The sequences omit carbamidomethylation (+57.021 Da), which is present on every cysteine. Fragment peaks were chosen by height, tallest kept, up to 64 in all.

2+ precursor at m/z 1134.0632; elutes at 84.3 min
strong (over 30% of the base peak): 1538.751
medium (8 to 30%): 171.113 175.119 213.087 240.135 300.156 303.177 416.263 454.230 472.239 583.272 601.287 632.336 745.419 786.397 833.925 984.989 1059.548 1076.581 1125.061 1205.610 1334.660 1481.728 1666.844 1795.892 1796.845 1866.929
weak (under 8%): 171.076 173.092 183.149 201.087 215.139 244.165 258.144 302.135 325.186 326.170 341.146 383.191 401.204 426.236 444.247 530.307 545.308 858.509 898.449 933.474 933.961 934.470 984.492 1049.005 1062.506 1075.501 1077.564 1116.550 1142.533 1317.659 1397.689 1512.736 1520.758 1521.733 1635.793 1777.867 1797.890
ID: GLETAEKGFEEW[Dioxidation]LLSELQR (0.90)
Error: +0.0 ppm
Explained intensity: 86%
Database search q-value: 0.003
Species: Dreissena polymorpha
Residues the ladder does not order: G1-L2
Fragment matches:
1538.751,y(12)
1666.844,y(13)
1481.728,y(11)
1334.660,y(10)
175.119,y(1)
632.336,y(5)
171.113,b(2)
1205.610,y(9)
1059.548,y(8)-NH3
240.135,int EK-H2O
745.419,y(6)
1795.892,y(14)
833.925,y(13)(2+)
1076.581,y(8)
416.263,y(3)
1125.061,parent-H2O(2+)
454.230,b(5)-H2O
583.272,b(6)-H2O
472.239,b(5)
786.397,b(8)
984.989,y(16)(2+) isotope
303.177,y(2)
601.287,b(6)
300.156,b(3)
1866.929,y(15)
383.191,b(4)-H2O
858.509,y(7)
898.449,y(14)(2+)
934.470,y(15)(2+) isotope
401.204,b(4)
545.308,y(4)
984.492,y(16)(2+)
201.087,int AE
933.474,b(9)
173.092,int TA
444.247,a(5)
1521.733,y(12)-NH3
1049.005,y(17)(2+)
933.961,y(15)(2+)
302.135,int ETA
258.144,int EK
1520.758,y(12)-H2O
1777.867,y(14)-H2O
1062.506,b(10)
1635.793,b(14)

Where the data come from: Sampled organism(s): Dreissena polymorpha. Protein digestion was performed with trypsin. Instrument of acquisition: Q Exactive.